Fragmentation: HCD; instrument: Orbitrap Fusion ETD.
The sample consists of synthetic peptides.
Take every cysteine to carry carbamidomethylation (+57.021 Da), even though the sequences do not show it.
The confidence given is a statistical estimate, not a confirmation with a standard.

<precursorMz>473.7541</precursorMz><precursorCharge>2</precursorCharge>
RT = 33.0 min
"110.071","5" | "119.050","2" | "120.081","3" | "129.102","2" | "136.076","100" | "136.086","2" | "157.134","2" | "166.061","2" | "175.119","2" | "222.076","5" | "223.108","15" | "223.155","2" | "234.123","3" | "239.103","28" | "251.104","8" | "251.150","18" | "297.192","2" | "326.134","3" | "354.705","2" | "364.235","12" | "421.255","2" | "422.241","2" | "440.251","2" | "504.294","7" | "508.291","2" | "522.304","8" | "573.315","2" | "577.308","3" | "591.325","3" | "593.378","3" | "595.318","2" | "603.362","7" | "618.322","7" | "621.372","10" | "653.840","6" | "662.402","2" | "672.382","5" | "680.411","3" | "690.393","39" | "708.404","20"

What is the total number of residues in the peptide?
Its length is 9 residues.

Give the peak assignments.
y2 (239.103); y3 (326.134); b2 (251.150); b3 (364.235); b4 (421.255); b5 (522.304); b6 (621.372); b7 (708.404); b7^2 (354.705); b5-H2O (504.294); b6-H2O (603.362); b7-H2O (690.393); a2 (223.155); a6 (593.378); a7 (680.411); internal SY-CO (223.108); internal SY (251.104); immonium H (110.071); immonium Y (136.076)

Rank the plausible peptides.
* LHLGTVSYG: 0.99

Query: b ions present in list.
b2, b3, b4, b5, b6 and b7.